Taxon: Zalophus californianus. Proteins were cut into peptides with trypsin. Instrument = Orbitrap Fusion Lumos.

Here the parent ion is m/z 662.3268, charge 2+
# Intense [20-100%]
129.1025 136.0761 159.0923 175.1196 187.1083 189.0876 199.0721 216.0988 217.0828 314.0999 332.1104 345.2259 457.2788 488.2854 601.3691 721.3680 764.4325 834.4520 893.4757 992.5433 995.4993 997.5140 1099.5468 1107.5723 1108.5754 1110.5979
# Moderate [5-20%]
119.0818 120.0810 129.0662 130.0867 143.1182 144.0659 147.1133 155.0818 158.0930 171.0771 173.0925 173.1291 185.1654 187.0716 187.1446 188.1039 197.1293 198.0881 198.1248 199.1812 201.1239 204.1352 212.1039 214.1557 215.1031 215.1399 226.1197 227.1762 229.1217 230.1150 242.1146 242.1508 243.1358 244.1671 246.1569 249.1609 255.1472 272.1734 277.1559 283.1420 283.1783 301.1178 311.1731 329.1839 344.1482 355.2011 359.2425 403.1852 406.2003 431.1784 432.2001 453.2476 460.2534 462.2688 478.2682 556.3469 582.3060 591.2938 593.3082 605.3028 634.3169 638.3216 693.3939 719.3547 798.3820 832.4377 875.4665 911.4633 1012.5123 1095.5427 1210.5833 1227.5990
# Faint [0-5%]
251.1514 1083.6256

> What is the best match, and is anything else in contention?
DTDVEYLEIAR - very high

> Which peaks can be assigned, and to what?
  175.12 y_1
  246.16 y_2
  359.24 y_3
  488.29 y_4
  601.37 y_5
  764.43 y_6
  893.48 y_7
  992.54 y_8
  1107.57 y_9
  217.08 b_2
  332.11 b_3
  431.18 b_4
  158.09 y_1-NH3
  875.47 y_7-H2O
  199.07 b_2-H2O
  314.10 b_3-H2O
  189.09 a_2
  403.19 a_4
  344.15 int DVE
  406.20 int EYL
  136.08 imm. Y
  1108.58 y_9 isotope

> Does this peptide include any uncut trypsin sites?
None.

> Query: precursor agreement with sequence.
Compared with the calculated m/z (662.3250), the error amounts to +2.7 ppm.